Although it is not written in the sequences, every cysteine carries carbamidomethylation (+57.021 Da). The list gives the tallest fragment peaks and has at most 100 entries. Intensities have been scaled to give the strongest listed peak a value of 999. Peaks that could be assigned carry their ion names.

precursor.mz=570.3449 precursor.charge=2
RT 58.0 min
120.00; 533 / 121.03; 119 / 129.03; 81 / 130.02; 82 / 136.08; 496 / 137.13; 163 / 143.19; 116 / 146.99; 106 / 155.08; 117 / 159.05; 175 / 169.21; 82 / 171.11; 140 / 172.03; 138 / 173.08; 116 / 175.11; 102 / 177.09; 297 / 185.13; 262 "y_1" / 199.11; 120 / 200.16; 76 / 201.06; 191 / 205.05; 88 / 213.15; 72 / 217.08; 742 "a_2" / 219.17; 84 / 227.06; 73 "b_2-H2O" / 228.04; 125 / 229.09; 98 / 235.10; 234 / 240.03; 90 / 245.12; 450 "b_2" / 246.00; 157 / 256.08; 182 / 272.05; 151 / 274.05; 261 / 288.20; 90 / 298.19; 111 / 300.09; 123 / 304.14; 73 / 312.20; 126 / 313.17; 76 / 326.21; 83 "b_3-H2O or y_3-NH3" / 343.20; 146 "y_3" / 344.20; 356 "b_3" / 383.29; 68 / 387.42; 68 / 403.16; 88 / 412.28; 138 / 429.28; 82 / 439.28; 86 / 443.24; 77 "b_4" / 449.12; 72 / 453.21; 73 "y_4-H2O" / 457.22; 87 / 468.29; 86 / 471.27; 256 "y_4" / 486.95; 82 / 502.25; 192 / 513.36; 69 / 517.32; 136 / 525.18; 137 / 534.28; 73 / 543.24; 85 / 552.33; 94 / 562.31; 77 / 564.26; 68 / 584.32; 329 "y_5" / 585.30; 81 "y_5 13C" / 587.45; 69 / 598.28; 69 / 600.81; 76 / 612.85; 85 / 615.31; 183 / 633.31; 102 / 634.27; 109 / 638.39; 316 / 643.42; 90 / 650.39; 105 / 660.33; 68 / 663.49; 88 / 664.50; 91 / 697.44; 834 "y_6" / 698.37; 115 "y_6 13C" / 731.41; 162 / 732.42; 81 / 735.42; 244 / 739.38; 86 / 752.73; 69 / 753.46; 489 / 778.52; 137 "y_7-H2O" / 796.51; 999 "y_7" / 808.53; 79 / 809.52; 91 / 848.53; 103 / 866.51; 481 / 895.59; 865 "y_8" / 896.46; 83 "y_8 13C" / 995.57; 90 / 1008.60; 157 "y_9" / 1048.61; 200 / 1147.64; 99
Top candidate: MLVVLLQGTR(+10) (0.99)
Calculated monoisotopic mass: 1138.6772 Da | Explained intensity: 36% | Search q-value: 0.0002 | Measured neutral mass: 1138.675 Da

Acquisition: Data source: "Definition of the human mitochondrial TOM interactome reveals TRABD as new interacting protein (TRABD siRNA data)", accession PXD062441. Origin (species): Homo sapiens. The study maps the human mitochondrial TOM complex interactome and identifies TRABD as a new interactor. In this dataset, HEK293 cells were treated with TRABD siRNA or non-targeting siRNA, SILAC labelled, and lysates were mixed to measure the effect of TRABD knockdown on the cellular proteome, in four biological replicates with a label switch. Experimental condition: strain: HEK293 Flp-In T-REx; material: whole cell lysate; medium: SILAC DMEM high glucose with 10% dialyzed FBS; time: 72 h after siRNA transfection; silac mix: TRABD siRNA versus non-targeting siRNA. Protein cleavage by trypsin. MS2 spectra: HCD, acquired on Orbitrap Ascend. Fragment masses are of low resolution, good to about 0.5 m/z.